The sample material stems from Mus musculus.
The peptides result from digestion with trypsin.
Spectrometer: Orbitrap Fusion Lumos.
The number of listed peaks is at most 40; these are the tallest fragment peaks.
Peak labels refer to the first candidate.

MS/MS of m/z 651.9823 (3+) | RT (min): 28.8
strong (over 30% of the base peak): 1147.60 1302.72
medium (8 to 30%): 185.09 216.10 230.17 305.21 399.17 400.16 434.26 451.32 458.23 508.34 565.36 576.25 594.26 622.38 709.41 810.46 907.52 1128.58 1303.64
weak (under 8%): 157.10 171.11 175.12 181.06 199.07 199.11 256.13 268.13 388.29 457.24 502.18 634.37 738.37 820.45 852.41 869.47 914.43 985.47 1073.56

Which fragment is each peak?
451.32 = y1 +K[+304.2071], 508.34 = y2 +G, 565.36 = y3 +G, 622.38 = y4 +G, 709.41 = y5 +S, 810.46 = y6 +T, 907.52 = y7 +P, 216.10 = b2 +SQ, 199.07 = b2-NH3, 305.21 = cleaved tag

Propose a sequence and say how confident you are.
SQSSDTEQPSPTSGGGK[+304.2071] - almost certain

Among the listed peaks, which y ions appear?
y1, y2, y3, y4, y5, y6 and y7.

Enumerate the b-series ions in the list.
b2.

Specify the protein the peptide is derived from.
Eukaryotic translation initiation factor 4B (Eif4b, Q8BGD9), residues 495 to 511.

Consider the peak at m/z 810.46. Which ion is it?
Peak m/z 810.46 -> y6: the last 6 residues (TSGGGK), charge 1+.